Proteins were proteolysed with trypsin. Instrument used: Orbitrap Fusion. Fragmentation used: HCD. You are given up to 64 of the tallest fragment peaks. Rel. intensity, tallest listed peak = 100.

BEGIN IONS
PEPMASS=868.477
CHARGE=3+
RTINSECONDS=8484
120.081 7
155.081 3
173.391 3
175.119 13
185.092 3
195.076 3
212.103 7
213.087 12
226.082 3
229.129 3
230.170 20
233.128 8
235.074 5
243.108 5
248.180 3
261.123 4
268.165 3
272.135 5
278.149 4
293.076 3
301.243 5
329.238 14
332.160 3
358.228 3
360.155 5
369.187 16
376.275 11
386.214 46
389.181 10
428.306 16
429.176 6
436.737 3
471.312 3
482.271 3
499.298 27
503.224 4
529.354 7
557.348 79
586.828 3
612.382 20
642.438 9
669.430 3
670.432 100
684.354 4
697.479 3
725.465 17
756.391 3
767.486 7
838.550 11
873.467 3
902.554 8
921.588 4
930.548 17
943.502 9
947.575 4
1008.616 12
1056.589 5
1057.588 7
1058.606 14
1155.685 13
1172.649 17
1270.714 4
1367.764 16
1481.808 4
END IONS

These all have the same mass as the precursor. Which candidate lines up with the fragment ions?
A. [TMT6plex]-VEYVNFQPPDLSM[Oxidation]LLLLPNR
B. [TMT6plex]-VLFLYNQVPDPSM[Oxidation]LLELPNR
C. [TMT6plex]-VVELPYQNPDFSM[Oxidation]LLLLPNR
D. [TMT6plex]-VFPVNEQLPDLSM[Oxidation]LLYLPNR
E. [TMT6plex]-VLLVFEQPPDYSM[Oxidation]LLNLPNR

(C)
Matching b and y ions: 7 for A, 4 for B, 14 for C, 5 for D and 6 for E.

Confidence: 0.99
Fragment annotation: 670.43 [b4]; 557.35 [b3]; 386.21 [y3]; 499.30 [y4]; 612.38 [y5]; 230.17 [tag ion]; 930.55 [b6]; 725.47 [y6]; 1172.65 [b8]; 1367.76 [y12-64]; 428.31 [b2]; 369.19 [y3-17]; 329.24 [b1]; 1058.61 [b7]; 1155.69 [y10-64]; 175.12 [y1]; 1008.62 [y9-64]; 213.09 [int PD]; 838.55 [y7]; 389.18 [int PYQ]; 642.44 [a4]; 902.55 [a6]; 233.13 [int PY-28]; 212.10 [int NP]; 767.49 [b5]; 529.35 [a3]; 120.08 [F immonium]; 301.24 [a1]; 243.11 [int QN]; 272.14 [y2-17]; 360.16 [int PDF]; 235.07 [int SM[Oxidation]]; 921.59 [y8-64]; 1270.71 [y11-64]; 261.12 [int PY]; 1481.81 [y13-64]; 503.22 [int PYQN]; 185.09 [int PD-28]; 482.27 [y4-17]